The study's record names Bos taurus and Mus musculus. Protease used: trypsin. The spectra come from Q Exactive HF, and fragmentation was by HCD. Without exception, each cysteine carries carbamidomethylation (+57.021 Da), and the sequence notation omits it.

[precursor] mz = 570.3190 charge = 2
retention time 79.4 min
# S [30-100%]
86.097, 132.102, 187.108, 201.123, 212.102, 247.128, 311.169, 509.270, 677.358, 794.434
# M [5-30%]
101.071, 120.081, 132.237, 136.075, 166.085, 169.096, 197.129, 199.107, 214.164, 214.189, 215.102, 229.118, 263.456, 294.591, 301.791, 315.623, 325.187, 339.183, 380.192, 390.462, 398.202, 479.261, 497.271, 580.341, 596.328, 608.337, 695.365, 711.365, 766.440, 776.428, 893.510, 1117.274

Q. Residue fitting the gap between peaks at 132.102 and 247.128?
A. Between the peaks lies a gap of 115.026, matching aspartate (D), for which the residue mass is 115.027.

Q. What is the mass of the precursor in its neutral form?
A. Take the m/z, subtract 1.00728, multiply what remains by 2, and you get 1138.623 Da.

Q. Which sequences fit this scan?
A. VPTPNVSVVDL (prob. 0.99)

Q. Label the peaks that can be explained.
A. 132.102 y1, 247.128 y2, 197.129 b2, 509.270 b5, 608.337 b6, 695.365 b7, 794.434 b8, 893.510 b9, 229.118 y2-H2O, 677.358 b7-H2O, 776.428 b8-H2O, 580.341 a6, 766.440 a8, 169.096 internal-VS-H2O, 187.108 internal-VS, 199.107 internal-PT, 212.102 internal-PN, 215.102 internal-VD, 311.169 internal-PNV, 398.202 internal-PNVS, 497.271 internal-PNVSV, 86.097 immonium L/I